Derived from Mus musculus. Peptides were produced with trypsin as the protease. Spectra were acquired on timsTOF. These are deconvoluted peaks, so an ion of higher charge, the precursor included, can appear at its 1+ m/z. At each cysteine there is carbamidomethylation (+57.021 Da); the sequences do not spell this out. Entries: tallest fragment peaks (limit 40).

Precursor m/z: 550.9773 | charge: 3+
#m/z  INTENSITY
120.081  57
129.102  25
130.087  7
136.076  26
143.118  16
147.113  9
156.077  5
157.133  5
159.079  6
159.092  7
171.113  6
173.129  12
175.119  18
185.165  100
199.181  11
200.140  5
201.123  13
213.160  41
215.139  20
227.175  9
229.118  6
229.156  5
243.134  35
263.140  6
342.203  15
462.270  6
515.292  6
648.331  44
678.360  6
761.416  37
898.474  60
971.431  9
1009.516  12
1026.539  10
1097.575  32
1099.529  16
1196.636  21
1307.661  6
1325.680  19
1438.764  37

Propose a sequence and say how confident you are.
{"LVLEVAQHLGESTVR": 0.99}

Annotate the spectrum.
a2 at 185.165; y8 at 898.474; y6 at 648.331; b2 at 213.160; y7 at 761.416; y13 at 1438.764; int LE at 243.134; y10 at 1097.575; y11 at 1196.636; int LE-CO at 215.139; y12 at 1325.680; y1 at 175.119; int VA-CO at 143.118; int VLE at 342.203; int TV at 201.123; y9-NH3 at 1009.516; int TV-CO at 173.129; y9 at 1026.539; y4 at 462.270; int VA at 171.113; y12-H2O at 1307.661; int EV at 229.118

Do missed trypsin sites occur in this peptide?
None present.